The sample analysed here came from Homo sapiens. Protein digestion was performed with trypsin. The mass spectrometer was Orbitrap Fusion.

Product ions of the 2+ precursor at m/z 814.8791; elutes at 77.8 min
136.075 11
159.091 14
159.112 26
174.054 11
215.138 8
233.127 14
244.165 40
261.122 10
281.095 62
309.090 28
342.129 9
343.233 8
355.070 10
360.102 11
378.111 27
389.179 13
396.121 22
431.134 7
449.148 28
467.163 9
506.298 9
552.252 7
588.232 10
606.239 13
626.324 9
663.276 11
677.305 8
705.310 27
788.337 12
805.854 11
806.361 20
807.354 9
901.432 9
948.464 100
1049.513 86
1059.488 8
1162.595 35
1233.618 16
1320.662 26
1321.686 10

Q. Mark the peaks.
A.
244.165  y2 +PK
343.233  y3 +V
506.298  y4 +Y
948.464  y8
1049.513  y9 +T
1162.595  y10 +L
1320.662  y12 +SA
309.090  b2 +C[Carboxymethyl]F
396.121  b3 +S
467.163  b4 +A
378.111  b3-H2O
449.148  b4-H2O
663.276  b6-H2O
281.095  a2
806.361  p-NH3(2+)
215.138  internal LT
342.129  internal PDE
606.239  internal PDETY
705.310  internal PDETYV
136.075  immonium Y

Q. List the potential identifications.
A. C[Carboxymethyl]FSALTPDETYVPK
Assignment confidence: 99%

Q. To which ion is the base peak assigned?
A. The ion y8 accounts for m/z 948.464: the last 8 residues (PDETYVPK), charge 1+.